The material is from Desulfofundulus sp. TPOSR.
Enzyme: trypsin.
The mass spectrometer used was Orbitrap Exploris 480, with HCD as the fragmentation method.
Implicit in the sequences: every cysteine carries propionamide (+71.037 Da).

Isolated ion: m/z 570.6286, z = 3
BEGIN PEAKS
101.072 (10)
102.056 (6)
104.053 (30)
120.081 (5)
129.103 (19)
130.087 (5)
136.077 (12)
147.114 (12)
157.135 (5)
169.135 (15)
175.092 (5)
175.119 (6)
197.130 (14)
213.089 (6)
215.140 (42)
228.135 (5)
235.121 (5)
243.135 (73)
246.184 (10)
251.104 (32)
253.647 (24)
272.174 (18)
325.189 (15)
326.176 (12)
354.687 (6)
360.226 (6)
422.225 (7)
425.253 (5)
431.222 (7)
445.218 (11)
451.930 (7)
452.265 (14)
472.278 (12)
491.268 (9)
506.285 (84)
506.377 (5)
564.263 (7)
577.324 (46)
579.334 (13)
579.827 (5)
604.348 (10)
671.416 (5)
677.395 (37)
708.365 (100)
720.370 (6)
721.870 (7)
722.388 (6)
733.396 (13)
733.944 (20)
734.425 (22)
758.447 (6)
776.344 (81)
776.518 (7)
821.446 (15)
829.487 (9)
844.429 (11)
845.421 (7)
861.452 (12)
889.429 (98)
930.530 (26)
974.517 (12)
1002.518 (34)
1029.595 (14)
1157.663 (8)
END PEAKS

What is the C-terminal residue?
Arginine (R).

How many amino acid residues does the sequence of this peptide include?
Residue count: 14.

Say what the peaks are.
102.06 imm. E | 104.05 imm. M | 120.08 imm. F | 175.12 y1 | 213.09 int. PD | 235.12 int. PH | 253.65 y4++ | 272.17 y2 | 354.69 y6++ | 445.22 b7++ | 506.29 y4 | 564.26 b4 | 577.32 y5 | 708.37 y6 | 776.34 b6 | 821.45 y7 | 889.43 b7 | 974.52 a8 | 1002.52 b8

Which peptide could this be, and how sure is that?
FREMPDLIMAPHPR (confidence 0.99)